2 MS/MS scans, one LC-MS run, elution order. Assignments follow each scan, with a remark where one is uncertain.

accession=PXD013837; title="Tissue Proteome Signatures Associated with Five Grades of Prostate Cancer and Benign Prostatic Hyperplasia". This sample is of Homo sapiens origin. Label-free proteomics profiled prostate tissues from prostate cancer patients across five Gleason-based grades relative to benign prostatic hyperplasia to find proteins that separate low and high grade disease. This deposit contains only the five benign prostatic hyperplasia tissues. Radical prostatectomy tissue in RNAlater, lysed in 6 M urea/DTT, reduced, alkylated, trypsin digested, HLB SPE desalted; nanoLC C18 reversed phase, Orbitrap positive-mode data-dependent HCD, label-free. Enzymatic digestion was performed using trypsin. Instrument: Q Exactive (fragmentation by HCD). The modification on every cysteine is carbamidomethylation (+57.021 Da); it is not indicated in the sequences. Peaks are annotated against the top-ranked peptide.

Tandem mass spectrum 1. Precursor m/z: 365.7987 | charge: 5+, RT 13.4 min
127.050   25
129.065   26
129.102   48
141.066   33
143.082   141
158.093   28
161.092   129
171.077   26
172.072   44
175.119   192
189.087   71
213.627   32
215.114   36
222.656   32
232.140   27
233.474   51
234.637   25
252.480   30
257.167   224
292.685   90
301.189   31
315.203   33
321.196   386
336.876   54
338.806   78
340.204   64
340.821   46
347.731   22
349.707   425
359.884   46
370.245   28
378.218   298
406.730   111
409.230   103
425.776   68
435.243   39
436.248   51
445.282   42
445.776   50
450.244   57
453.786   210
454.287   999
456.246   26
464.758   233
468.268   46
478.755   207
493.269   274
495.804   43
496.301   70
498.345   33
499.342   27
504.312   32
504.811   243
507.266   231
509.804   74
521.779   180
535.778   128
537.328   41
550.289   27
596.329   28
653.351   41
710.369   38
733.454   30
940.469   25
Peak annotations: none made
Peptide call: no confident match
Observed mass: 1823.957 Da

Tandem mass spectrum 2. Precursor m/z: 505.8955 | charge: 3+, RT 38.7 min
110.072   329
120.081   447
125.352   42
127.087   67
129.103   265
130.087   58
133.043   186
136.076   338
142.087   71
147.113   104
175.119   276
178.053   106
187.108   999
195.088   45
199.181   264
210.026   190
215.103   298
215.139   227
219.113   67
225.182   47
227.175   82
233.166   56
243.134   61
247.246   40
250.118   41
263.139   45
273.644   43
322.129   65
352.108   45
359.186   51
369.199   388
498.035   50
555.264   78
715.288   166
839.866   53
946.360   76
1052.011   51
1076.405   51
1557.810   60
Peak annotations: none made
Peptide call: unidentified
Observed mass: 1514.665 Da